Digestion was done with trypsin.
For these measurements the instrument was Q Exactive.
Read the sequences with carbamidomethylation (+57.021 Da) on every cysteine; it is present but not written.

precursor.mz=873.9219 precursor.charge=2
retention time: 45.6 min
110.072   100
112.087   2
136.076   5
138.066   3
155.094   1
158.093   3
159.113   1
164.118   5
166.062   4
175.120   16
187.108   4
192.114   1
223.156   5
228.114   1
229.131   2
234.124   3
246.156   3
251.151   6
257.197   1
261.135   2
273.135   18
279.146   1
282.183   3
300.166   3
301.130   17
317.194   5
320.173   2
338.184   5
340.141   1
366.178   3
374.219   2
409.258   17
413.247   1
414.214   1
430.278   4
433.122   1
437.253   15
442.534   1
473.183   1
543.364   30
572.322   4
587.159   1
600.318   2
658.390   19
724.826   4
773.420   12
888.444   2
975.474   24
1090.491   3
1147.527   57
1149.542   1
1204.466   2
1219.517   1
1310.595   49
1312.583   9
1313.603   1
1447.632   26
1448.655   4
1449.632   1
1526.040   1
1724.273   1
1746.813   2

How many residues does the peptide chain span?
Length: 16 residues.

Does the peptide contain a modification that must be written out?
Nope.

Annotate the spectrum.
  175.120 y(1)
  246.156 y(2)
  317.194 y(3)
  430.278 y(4)
  543.364 y(5)
  658.390 y(6)
  773.420 y(7)
  888.444 y(8)
  975.474 y(9)
  1090.491 y(10)
  1147.527 y(11)
  1310.595 y(12)
  1447.632 y(13)
  187.108 b(2)
  437.253 b(4)
  600.318 b(5)
  1204.466 b(11)
  158.093 y(1)-NH3
  229.131 y(2)-NH3
  300.166 y(3)-NH3
  413.247 y(4)-NH3
  282.183 b(3)-H2O
  159.113 a(2)
  409.258 a(4)
  572.322 a(5)
  223.156 internal-IH-CO
  251.151 internal-IH
  273.135 internal-HY-CO
  301.130 internal-HY
  320.173 internal-SIH-H2O
  338.184 internal-SIH
  414.214 internal-IHY
  433.122 internal-DSDD
  110.072 immonium H
  112.087 immonium R-NH3
  136.076 immonium Y

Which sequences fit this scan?
VSIHYGDSDDDILAAR
Reliability: confident, 99%